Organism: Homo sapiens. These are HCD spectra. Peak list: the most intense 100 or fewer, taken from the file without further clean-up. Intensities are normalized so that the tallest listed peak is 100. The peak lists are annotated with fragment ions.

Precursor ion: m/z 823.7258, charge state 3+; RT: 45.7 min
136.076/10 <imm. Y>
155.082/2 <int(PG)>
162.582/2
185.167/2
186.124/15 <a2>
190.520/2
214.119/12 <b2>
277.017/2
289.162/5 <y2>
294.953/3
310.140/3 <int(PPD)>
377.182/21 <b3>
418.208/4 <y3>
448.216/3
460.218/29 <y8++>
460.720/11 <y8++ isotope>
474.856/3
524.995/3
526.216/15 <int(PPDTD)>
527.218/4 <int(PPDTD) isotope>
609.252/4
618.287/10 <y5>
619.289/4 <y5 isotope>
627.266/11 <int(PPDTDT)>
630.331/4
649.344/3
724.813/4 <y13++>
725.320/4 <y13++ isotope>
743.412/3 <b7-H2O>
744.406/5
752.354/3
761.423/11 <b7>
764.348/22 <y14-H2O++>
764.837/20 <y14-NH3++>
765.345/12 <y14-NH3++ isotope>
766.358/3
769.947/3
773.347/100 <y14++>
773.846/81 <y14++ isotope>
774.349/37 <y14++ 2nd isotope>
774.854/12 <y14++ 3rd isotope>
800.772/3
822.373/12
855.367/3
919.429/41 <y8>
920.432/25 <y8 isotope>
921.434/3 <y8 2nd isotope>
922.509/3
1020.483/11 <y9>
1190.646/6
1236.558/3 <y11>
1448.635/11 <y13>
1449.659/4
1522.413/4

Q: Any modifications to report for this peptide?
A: No, none to report.

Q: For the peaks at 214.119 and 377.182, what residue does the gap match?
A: Delta = 163.063; match: tyrosine (Y) (residue mass 163.063).

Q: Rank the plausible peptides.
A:
1. NVYITVAYPPDTDTPGFAEENR	99%

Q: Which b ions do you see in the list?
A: b2, b3 and b7.